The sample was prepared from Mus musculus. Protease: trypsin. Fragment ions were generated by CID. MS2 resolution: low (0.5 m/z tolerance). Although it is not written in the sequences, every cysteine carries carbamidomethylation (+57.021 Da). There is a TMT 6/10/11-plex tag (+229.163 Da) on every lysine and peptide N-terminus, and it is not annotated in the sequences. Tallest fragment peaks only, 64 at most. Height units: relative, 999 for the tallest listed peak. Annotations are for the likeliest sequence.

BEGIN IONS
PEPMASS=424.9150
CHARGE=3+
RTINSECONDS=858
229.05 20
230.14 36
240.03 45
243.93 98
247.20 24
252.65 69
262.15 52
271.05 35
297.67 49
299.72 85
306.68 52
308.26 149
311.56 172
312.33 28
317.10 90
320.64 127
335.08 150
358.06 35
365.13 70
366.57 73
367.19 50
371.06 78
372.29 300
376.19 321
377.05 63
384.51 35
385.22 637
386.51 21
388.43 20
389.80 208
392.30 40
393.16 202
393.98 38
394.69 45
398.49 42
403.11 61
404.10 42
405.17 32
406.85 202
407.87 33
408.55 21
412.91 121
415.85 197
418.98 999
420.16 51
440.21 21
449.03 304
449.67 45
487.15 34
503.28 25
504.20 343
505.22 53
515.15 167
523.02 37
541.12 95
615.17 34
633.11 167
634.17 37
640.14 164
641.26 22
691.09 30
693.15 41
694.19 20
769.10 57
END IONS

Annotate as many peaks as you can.
376.19 y1 +K | 504.20 y2 +Q | 633.11 y3 +E | 317.10 y3++ | 541.12 b3 +HSS | 640.14 b4 +V | 320.64 b4++ | 385.22 b5++ +E | 449.03 b6++ +Q | 311.56 b4-H2O++ | 418.98 precursor-H2O+++ | 377.05 y1 isotope | 505.22 y2 isotope | 634.17 y3 isotope | 641.26 b4 isotope

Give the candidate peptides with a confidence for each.
HSSVEQK
Reliability: 95%
Alternatives: none

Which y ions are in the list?
y1, y2 and y3.

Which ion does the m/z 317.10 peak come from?
The identity of the m/z 317.10 peak is y3++: the last 3 residues (EQK), charge 2+.

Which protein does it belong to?
Pyruvate dehydrogenase phosphatase regulatory subunit, mitochondrial (Pdpr, Q7TSQ8), residues 93 to 99.